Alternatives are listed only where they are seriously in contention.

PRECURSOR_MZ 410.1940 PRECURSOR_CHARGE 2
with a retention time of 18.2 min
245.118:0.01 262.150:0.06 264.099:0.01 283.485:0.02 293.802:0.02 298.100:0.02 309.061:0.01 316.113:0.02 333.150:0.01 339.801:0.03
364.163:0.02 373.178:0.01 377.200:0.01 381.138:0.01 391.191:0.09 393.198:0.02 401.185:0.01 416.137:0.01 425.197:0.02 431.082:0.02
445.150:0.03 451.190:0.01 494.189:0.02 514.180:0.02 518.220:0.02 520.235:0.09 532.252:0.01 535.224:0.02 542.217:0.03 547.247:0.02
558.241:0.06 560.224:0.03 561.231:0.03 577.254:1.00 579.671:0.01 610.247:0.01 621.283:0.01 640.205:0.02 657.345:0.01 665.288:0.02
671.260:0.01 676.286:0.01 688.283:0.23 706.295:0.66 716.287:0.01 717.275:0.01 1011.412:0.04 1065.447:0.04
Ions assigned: 262.150 is y2, 316.113 is int(EAD), 401.185 is precursor-H2O++, 425.197 is b4-H2O, 558.241 is b5, 560.224 is y5-NH3, 577.254 is y5, 688.283 is y6-H2O, 706.295 is y6
Rank 1: IEEADSR
How sure: likely, 75%
Alternative assignments: none

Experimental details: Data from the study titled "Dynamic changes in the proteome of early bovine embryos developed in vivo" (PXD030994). In terms of species, the sample is from Bos taurus. The protease used was trypsin. The instrument in this experiment was timsTOF Pro.